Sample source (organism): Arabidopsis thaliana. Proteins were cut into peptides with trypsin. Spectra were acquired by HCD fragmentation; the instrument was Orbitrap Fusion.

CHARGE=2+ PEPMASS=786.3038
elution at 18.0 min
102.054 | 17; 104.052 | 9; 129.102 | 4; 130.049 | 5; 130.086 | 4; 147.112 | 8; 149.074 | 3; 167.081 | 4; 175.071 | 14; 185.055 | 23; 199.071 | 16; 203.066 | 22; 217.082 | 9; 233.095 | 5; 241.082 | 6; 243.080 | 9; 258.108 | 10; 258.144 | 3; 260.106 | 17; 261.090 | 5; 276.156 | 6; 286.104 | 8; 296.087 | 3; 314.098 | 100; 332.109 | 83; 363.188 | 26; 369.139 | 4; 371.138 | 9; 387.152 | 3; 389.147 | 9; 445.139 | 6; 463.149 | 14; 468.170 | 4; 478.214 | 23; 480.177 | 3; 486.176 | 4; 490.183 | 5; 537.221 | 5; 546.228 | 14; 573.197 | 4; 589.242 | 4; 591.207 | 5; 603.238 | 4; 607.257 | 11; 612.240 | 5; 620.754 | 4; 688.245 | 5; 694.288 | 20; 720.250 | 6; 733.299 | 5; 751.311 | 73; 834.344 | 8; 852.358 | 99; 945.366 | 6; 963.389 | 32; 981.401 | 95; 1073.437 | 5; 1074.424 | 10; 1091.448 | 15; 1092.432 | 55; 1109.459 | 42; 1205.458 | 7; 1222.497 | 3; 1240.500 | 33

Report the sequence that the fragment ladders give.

The neutral mass of the precursor (m/z 786.3038, 2+) is 1570.593 Da.

y series, read from the C-terminus, beginning at water plus a proton (19.018):
y1 147.112: +128.094 = K
y2 276.156: +129.044 = E
y3 363.188: +87.032 = S
y4 478.214: +115.026 = D
y5 607.257: +129.043 = E
y6 694.288: +87.031 = S
y7 751.311: +57.023 = G
y8 852.358: +101.047 = T
y9 981.401: +129.043 = E
y10 1109.459: +128.058 = Q
y11 1240.500: +131.041 = M
Beyond the last y ion, up to the whole peptide (MH+): 331.10 = a stretch that the mass alone does not identify

Beginning at a proton (1.007), read the b ions from the N-terminus:
b2 203.066: +202.059 = a gap that fits A + M, or C + V, or D + S (order open)
b3 332.109: +129.043 = E
b4 463.149: +131.040 = M
b5 591.207: +128.058 = Q
b6 720.250: +129.043 = E

Result: <202.059>EMQETGSEDSEK, incomplete where a mass is shown.

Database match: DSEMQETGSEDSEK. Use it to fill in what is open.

202.059 = DS (calculated 202.059)
Peptide mass: 1570.594 Da (calculated).

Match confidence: firm, 99%
Ions assigned:
147.112  y1
276.156  y2
363.188  y3
478.214  y4
607.257  y5
694.288  y6
751.311  y7
852.358  y8
981.401  y9
1109.459  y10
1240.500  y11
620.754  y11^2
203.066  b2
332.109  b3
463.149  b4
591.207  b5
720.250  b6
129.102  y1-H2O
130.086  y1-NH3
258.144  y2-H2O
589.242  y5-H2O
733.299  y7-H2O
834.344  y8-H2O
963.389  y9-H2O
1091.448  y10-H2O
1092.432  y10-NH3
546.228  y10-H2O^2
1222.497  y11-H2O
612.240  y11-NH3^2
185.055  b2-H2O
314.098  b3-H2O
445.139  b4-H2O
573.197  b5-H2O
175.071  a2
199.071  internal SE-H2O
217.082  internal SE
233.095  internal EM-CO
243.080  internal EM-H2O
258.108  internal QE
260.106  internal MQ
261.090  internal EM
371.138  internal EMQ-H2O
389.147  internal EMQ
102.054  imm E
104.052  imm M